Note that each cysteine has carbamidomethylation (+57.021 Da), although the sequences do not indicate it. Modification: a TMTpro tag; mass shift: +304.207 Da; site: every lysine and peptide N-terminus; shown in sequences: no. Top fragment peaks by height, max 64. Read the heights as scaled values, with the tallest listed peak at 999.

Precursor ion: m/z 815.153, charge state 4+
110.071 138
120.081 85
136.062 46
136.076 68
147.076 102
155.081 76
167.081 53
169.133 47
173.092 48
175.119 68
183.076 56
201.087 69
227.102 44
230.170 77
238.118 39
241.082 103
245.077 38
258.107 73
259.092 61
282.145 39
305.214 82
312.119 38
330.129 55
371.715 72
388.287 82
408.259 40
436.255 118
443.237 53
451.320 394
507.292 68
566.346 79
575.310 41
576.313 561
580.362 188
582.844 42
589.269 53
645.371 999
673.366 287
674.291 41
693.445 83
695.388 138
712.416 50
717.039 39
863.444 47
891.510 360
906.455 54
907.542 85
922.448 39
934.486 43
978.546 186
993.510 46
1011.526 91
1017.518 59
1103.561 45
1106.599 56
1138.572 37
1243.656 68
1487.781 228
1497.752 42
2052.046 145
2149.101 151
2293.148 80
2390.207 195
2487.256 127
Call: MAS(+79.97)PPPSGPPSAAHTPFHQSPVEDK
Certainty: 0.99
Elemental formula: C129[13C]14H220N33[15N]4O45PS; Calculated monoisotopic mass: 3256.5873 Da; Cleavages seen: 19 of 24; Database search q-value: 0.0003; Measured neutral mass: 3256.583 Da; Order not fixed by the main ion series: P10-S11, H14-T15, P16-F17, P21-V22
Annotation:
- 110.07: imm. H
- 120.08: imm. F
- 155.08: GP internal
- 245.08: ED internal
- 282.15: PPS internal
- 305.21: cleaved tag
- 408.26: a1
- 436.26: b1
- 451.32: y1
- 507.29: b2
- 566.35: y2
- 576.31: b3-H3PO4
- 673.37: b4-H3PO4
- 674.29: b3
- 695.39: y3
- 717.04: y17 3+
- 863.44: y12 2+
- 891.51: y5
- 934.49: y14 2+
- 978.55: y6
- 1011.53: b8-H3PO4
- 1017.52: y16-H2O 2+
- 1103.56: y18 2+
- 1106.60: y7
- 1138.57: y19-NH3 2+
- 1243.66: y8
- 1487.78: y10
- 2052.05: y16
- 2149.10: y17
- 2293.15: y19
- 2390.21: y20
- 2487.26: y21

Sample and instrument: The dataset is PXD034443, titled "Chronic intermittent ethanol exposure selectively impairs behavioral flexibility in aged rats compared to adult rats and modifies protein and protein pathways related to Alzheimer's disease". The specimen is from Rattus norvegicus. Experimental condition: material: hippocampus; time: young adult (8 weeks old at start); extract: phosphopeptide enrichment; tmt mix: ethanol gavage and water gavage rats; fraction: 3. The proteins were cleaved with trypsin. The instrument was Q Exactive HF.